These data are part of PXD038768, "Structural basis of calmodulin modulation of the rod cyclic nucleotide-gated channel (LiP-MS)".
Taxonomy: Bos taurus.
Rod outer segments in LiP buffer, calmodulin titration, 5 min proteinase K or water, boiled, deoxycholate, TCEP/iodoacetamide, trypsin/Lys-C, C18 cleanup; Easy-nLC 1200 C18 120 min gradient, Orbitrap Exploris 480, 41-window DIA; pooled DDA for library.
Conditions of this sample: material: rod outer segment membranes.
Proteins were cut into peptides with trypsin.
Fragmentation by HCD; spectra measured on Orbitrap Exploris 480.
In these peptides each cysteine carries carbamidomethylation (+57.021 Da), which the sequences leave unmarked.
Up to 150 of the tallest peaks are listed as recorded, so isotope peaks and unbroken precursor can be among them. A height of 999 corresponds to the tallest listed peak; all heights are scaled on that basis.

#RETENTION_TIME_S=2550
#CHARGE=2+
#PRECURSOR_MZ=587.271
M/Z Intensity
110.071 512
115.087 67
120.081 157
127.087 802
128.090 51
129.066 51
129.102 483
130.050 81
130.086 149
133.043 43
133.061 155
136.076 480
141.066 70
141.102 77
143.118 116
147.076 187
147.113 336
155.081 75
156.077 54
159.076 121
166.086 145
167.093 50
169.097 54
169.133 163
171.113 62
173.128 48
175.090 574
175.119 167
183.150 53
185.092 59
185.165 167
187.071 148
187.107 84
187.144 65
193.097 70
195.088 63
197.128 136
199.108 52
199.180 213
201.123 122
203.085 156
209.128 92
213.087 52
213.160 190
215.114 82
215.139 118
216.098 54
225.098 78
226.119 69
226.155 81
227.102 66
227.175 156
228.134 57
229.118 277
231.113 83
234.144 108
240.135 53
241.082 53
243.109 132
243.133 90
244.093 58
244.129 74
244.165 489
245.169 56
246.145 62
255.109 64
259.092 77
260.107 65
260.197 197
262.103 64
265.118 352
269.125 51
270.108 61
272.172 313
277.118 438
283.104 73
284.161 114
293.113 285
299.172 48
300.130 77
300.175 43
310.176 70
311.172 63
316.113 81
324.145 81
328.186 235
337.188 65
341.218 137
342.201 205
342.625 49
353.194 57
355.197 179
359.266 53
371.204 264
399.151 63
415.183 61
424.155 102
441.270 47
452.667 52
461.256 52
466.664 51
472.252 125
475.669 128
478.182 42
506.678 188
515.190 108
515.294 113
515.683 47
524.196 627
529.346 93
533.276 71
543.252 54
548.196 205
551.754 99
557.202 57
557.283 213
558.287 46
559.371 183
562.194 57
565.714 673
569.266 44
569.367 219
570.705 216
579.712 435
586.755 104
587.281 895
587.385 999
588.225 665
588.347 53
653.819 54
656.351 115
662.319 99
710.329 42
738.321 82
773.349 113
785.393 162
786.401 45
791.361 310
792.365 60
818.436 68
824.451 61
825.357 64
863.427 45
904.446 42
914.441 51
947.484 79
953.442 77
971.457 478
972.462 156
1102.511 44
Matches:
1. AMGEEVWHSK, 0.99
Calculated mass: 1172.5284 Da; Explained intensity: 18%; Species: Bos taurus; Precursor neutral mass: 1172.527 Da; Order not fixed by the main ion series: none
Peak labels: 110.07 = immonium H, 129.10 = y1-H2O, 130.09 = y1-NH3, 147.11 = y1, 175.09 = a2, 203.09 = b2, 234.14 = y2, 260.11 = b3, 353.19 = y3-H2O, 371.20 = y3, 551.75 = y9^2+, 557.28 = y4, 558.29 = y4 isotope, 656.35 = y5, 785.39 = y6, 786.40 = y6 isotope, 914.44 = y7, 953.44 = y8-H2O, 971.46 = y8, 972.46 = y8 isotope